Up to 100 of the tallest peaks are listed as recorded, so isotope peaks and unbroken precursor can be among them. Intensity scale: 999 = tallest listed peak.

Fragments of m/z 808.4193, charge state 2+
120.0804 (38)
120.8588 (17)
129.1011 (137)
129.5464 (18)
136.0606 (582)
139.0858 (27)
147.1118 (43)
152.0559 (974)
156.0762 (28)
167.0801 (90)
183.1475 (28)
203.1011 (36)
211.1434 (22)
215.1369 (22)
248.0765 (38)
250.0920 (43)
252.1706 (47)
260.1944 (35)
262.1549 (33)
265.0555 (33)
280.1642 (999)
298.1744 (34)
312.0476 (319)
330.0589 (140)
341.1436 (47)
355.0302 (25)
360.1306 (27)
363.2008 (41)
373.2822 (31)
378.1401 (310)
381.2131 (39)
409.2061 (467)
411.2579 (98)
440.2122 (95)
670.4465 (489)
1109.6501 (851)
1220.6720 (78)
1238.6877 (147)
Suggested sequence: S[+79.9663]PLEPENVPSLLLK - 99%
Modified residues: phosphorylation on S1
Molecular formula: C70H119N16O25P
Calculated monoisotopic mass: 1614.8270 Da
Mass error: -1.8 ppm
Bonds covered: 7 of 13
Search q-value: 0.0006
Source protein: Terminal uridylyltransferase 4 (Tut4, B2RX14)
Position in protein: 176-189
Neutral mass: 1614.824 Da
Order not shown by the fragments: S1-P2, P5-V8, P9-L11
Fragment matches: y1-H2O at 129.10 | y1 at 147.11 | b2-H3PO4 at 167.08 | int PL-CO at 183.15 | int PL at 211.14 | y2 at 260.19 | b2 at 265.06 | b3-H3PO4 at 280.16 | int PSL at 298.17 | int PEN at 341.14 | b3-H2O at 360.13 | y3 at 373.28 | b3 at 378.14 | b4-H3PO4 at 409.21 | int PSLL at 411.26 | int PENV at 440.21 | y6 at 670.45 | y10 at 1109.65 | y11-H2O at 1220.67 | y11 at 1238.69

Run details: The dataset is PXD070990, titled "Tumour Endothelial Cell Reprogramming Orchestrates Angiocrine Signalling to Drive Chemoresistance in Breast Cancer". The material is from Mus musculus. The sample: strain: MMTV-PyMT tumour-derived cancer cells; material: cultured tumour epithelial cells; time: 2 days; extract: phosphopeptides (TiO2 enrichment). The sample was digested using trypsin. The data come from Q Exactive.